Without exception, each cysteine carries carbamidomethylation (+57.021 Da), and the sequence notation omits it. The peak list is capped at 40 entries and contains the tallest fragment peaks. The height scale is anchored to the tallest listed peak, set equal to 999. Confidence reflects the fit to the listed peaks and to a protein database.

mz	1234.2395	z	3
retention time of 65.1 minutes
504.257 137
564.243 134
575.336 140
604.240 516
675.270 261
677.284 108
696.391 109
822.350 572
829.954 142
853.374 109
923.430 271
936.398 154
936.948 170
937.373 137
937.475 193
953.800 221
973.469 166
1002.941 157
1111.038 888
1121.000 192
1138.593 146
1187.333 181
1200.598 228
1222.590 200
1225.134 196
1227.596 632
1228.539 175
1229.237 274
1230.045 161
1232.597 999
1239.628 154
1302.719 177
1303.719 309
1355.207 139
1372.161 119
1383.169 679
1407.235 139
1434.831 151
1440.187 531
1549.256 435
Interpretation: SCDQIAFNPNVFTDFTLGGNQEEIAADEENVKK
Posterior probability: 0.60
Measured neutral mass: 3699.697 Da
Fragment assignments: 604.240: b5+, 675.270: b6+, 822.350: b7+, 936.398: b8+, 1228.539: b11-H2O+, 1383.169: y25++, 1440.187: y26++, 1549.256: y28++

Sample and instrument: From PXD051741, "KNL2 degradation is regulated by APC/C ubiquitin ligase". Sample species: Arabidopsis thaliana. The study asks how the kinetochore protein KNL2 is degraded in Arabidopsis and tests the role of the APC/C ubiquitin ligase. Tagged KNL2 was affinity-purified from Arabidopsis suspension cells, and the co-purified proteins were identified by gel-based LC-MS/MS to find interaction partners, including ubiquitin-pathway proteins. The sample: extract: IgG bead affinity purification, in-gel tryptic digest. enzyme=trypsin. Data acquired on maXis.